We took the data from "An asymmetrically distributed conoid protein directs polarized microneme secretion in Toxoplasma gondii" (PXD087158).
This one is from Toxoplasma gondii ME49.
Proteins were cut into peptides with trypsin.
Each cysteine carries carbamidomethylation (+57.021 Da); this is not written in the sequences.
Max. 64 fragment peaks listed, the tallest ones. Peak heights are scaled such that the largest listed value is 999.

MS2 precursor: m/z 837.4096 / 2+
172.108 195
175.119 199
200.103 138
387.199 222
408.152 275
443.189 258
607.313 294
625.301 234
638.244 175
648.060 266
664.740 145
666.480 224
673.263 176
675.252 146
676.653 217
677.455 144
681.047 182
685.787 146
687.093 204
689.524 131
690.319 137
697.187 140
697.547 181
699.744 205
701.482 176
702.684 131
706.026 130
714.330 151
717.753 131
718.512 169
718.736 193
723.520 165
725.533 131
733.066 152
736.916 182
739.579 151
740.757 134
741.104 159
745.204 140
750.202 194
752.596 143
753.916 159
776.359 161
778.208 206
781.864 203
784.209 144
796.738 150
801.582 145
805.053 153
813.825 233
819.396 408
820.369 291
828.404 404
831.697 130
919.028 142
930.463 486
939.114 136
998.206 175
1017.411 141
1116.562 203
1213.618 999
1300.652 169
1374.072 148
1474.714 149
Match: QASSSPSVTGGVQTPDR, good
Modified residues: none; Elemental formula: C67H112N22O28; Explained intensity: 29%; Organism: Toxoplasma gondii; Observed mass: 1672.805 Da
Ion assignments:
172.108 195 a2
175.119 199 y1
200.103 138 b2
387.199 222 y3
408.152 275 unknown
443.189 258 b5-H2O
607.313 294 y12(2+)
625.301 234 unknown
638.244 175 unknown
648.060 266 unknown
664.740 145 unknown
666.480 224 unknown
673.263 176 unknown
675.252 146 unknown
676.653 217 unknown
677.455 144 unknown
681.047 182 unknown
685.787 146 unknown
687.093 204 unknown
689.524 131 unknown
690.319 137 unknown
697.187 140 unknown
697.547 181 unknown
699.744 205 unknown
701.482 176 unknown
702.684 131 unknown
706.026 130 unknown
714.330 151 unknown
717.753 131 unknown
718.512 169 unknown
718.736 193 unknown
723.520 165 unknown
725.533 131 unknown
733.066 152 unknown
736.916 182 unknown
739.579 151 unknown
740.757 134 unknown
741.104 159 unknown
745.204 140 unknown
750.202 194 unknown
752.596 143 unknown
753.916 159 unknown
776.359 161 unknown
778.208 206 unknown
781.864 203 unknown
784.209 144 unknown
796.738 150 unknown
801.582 145 unknown
805.053 153 unknown
813.825 233 unknown
819.396 408 unknown
820.369 291 unknown
828.404 404 p-H2O(2+)
831.697 130 unknown
919.028 142 unknown
930.463 486 y9
939.114 136 unknown
998.206 175 unknown
1017.411 141 unknown
1116.562 203 y11
1213.618 999 y12
1300.652 169 y13
1374.072 148 unknown
1474.714 149 y15